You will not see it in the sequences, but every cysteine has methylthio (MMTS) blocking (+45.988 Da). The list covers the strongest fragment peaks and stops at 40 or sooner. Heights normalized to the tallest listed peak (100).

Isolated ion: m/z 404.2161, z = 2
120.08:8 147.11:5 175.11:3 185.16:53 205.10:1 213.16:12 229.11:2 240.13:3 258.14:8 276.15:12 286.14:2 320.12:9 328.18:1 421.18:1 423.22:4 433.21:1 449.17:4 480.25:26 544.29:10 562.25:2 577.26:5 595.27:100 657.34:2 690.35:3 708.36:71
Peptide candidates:
1. VLDGFQ[Deamidated]K: 99%
PTMs: deamidation on Q6; Elemental formula: C37H58N8O12; Precursor error: +0.3 ppm; Intensity explained: 94%; Backbone bonds with an ion: 6 of 6; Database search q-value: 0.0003; Measured neutral mass: 806.418 Da
Peak assignments: 120.08 = immonium F; 147.11 = y1; 185.16 = a2; 205.10 = GF internal; 213.16 = b2; 258.14 = y2-H2O; 276.15 = y2; 286.14 = LDG internal; 320.12 = DGF internal; 328.18 = b3; 423.22 = y3; 433.21 = LDGF internal; 449.17 = DGFQ[Deamidated] internal; 480.25 = y4; 577.26 = y5-H2O; 595.27 = y5; 690.35 = y6-H2O; 708.36 = y6

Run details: Organism(s): Paramecium triaurelia. Conditions of this sample: strain: 51; material: whole cells; time: about 1.5 h before onset of autogamy; extract: anti-FLAG immunoprecipitation. Digest: trypsin. Data acquired on LTQ Orbitrap Elite.